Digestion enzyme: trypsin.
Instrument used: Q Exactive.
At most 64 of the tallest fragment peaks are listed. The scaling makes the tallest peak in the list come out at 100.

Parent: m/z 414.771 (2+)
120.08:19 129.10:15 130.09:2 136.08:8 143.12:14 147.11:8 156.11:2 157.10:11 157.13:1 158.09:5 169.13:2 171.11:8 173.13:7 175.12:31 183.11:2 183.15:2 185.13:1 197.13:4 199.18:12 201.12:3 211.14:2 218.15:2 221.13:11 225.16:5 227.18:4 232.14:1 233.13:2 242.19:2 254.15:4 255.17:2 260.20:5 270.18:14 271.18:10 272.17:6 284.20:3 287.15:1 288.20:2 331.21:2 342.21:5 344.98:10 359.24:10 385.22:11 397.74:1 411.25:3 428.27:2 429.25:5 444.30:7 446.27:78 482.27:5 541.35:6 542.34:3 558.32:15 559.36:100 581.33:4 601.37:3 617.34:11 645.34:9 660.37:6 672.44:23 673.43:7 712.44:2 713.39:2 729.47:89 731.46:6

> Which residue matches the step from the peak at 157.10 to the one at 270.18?
gap=113.08; residue=leucine or isoleucine (L/I); residue mass=113.08

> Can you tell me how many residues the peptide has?
8 residues long.

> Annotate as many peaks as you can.
175.12: y1 +R, 288.20: y2 +L, 359.24: y3 +A, 446.27: y4 +S, 559.36: y5 +L, 672.44: y6 +I, 729.47: y7 +G, 157.10: b2 +VG, 270.18: b3 +I, 158.09: y1-NH3, 271.18: y2-NH3, 342.21: y3-NH3, 428.27: y4-H2O, 429.25: y4-NH3, 541.35: y5-H2O, 542.34: y5-NH3, 712.44: y7-NH3, 129.10: a2, 242.19: a3, 143.12: int(GI-CO), 157.13: int(AL-CO), 171.11: int(GI), 173.13: int(LS-CO), 183.11: int(LS-H2O), 185.13: int(AL), 199.18: int(IL-CO), 201.12: int(LS), 227.18: int(IL), 284.20: int(GIL)

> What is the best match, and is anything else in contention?
VGILSALR
How sure: 0.99
Alternatives: nothing close